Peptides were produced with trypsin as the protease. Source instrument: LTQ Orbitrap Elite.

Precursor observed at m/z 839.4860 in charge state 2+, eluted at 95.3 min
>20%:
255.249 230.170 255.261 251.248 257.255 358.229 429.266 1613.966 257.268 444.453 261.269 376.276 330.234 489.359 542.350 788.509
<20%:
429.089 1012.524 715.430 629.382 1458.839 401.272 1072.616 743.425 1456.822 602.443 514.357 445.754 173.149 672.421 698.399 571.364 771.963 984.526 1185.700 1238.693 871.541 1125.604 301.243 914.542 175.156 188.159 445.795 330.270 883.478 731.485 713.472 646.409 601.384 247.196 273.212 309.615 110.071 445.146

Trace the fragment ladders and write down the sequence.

Converting the precursor at m/z 839.4860 (2+) to neutral mass gives 1676.957 Da.

y ladder, starting at 19.018 for water plus a proton, read from the C-terminus:
y1 376.276: +357.258 = K(+229.16)
y2 489.359: +113.083 = L/I
y3 602.443: +113.084 = L/I
y4 731.485: +129.042 = E
y5 788.509: +57.024 = G
Last y ion to whole peptide (MH+): 889.46 = a stretch that the mass alone does not identify

b series, N-terminal residue first, counted from a proton (1.007):
b1 358.229: +357.222 = Q with the terminal +229.16
b2 429.266: +71.037 = A
b3 542.350: +113.084 = L/I
b4 629.382: +87.032 = S
b5 743.425: +114.043 = N

Across the two ladders, b 743.425 to the complement of y 788.509: 147.04 = M(+15.99)

The peptide assignment is [+229.1629]-QALSNM[+15.9949]GEILK[+229.1629], for which the calculated mass is 1676.954 Da. These steps cannot tell L from I.

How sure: very strong
Identified fragments:
- whole tag, 230.170
- a1, 330.234
- b1, 358.229
- y1, 376.276
- a2, 401.272
- b2, 429.266
- y2, 489.359
- a3, 514.357
- b3, 542.350
- a4, 601.384
- y3, 602.443
- b4, 629.382
- y4-H2O, 713.472
- a5, 715.430
- y4, 731.485
- b5, 743.425
- y5, 788.509
- y6-CH4SO, 871.541
- b7-CH4SO, 883.478
- b8-CH4SO, 1012.524
- y8-CH4SO, 1072.616
- b9-CH4SO, 1125.604
- y9-CH4SO, 1185.700
- b10-CH4SO, 1238.693